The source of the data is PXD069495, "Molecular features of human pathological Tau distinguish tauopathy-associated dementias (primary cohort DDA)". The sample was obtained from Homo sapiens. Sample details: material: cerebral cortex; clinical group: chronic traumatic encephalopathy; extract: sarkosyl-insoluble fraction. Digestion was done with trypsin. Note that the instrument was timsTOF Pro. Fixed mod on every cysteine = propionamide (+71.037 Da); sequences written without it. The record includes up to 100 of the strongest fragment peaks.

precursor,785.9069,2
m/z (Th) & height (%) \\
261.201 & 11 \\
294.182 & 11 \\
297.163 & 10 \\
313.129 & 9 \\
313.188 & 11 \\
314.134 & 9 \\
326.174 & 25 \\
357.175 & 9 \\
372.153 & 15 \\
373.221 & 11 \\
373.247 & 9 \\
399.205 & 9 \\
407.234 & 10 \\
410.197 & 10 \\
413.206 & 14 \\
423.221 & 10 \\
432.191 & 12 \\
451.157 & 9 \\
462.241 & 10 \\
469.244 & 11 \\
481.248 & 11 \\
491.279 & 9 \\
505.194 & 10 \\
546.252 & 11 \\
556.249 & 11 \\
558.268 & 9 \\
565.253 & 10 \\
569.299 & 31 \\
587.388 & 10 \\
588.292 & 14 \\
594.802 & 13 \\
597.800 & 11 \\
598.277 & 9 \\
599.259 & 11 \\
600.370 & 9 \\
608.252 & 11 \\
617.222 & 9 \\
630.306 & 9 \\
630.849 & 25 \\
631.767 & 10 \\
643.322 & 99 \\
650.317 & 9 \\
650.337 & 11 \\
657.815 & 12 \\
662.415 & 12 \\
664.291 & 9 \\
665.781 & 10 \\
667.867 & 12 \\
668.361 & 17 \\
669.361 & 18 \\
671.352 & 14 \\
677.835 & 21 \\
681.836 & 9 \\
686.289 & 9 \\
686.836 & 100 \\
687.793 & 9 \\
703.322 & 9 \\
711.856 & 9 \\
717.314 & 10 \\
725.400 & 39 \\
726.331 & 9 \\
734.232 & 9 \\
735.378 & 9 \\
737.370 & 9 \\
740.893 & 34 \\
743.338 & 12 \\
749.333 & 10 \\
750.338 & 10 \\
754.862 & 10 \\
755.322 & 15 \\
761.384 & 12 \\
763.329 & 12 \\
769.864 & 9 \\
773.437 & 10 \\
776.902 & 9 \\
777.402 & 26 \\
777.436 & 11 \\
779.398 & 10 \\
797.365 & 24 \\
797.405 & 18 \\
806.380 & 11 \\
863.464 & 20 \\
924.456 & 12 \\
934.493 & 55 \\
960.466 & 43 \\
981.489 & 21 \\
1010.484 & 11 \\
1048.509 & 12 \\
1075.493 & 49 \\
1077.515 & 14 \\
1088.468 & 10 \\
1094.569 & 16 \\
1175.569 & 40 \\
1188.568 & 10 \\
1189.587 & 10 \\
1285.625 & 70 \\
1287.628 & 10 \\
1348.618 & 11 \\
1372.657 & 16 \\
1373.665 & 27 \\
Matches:
#1 VVSPLDYEVTSAYK	0.99
Modifications: none; Elemental formula: C72H111N15O24; Monoisotopic mass: 1569.7926 Da; Precursor mass error: +4.2 ppm; Bond coverage: 8 of 13; Source protein: Protocadherin Fat 3 (FAT3, Q8TDW7); Position in protein: 2242-2255; Organism: Homo sapiens; Observed mass: 1569.799 Da; Order taken from the database: T10-K14
Fragment assignments:
686.836  y_12^2
643.322  y_11^2
1285.625  y_11
1075.493  y_9
960.466  y_8
569.299  y_5
777.402  prec-17^2
677.835  y_12-18^2
797.405  y_7
668.361  y_6
1372.657  y_12
594.802  y_10^2
1188.568  y_10
779.398  y_7-18
399.205  y_7^2
776.902  prec-18^2